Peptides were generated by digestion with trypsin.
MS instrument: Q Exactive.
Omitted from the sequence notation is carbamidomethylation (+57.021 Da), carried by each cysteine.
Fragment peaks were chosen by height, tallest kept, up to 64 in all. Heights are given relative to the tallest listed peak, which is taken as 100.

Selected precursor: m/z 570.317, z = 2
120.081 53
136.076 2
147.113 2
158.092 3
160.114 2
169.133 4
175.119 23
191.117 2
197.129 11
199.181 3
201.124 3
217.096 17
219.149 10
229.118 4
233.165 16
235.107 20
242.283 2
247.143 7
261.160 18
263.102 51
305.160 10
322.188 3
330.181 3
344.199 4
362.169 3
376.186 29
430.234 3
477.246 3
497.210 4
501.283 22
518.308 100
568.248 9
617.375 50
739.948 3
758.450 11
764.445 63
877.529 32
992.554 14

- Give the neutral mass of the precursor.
  1138.619 Da, where the mass equals 2 times (m/z − 1.00728).

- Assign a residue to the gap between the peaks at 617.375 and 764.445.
  gap=147.070; residue=phenylalanine (F); residue mass=147.068

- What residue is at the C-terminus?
  Arginine, i.e. R.

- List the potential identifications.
  FDLFVPVFR
Conf.: 0.99

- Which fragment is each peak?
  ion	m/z
imm. F	120.081
y1-NH3	158.092
internal VP-CO	169.133
y1	175.119
internal VP	197.129
internal DL-CO	201.124
internal FV-CO	219.149
internal DL	229.118
internal LF-CO	233.165
a2	235.107
internal FV	247.143
internal LF	261.160
b2	263.102
y2-NH3	305.160
y2	322.188
internal FVP	344.199
b3	376.186
y4-NH3	501.283
y4	518.308
y5	617.375
y6	764.445
y7	877.529
y8	992.554

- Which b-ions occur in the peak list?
  b2 and b3.

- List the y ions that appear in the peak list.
  y1, y2, y4, y5, y6, y7 and y8.

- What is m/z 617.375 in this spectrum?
  The signal at m/z 617.375 corresponds to y5, namely the last 5 residues (VPVFR), charge 1+.

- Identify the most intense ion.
  The ion at m/z 518.308 is y4, corresponding to the last 4 residues (PVFR), charge 1+.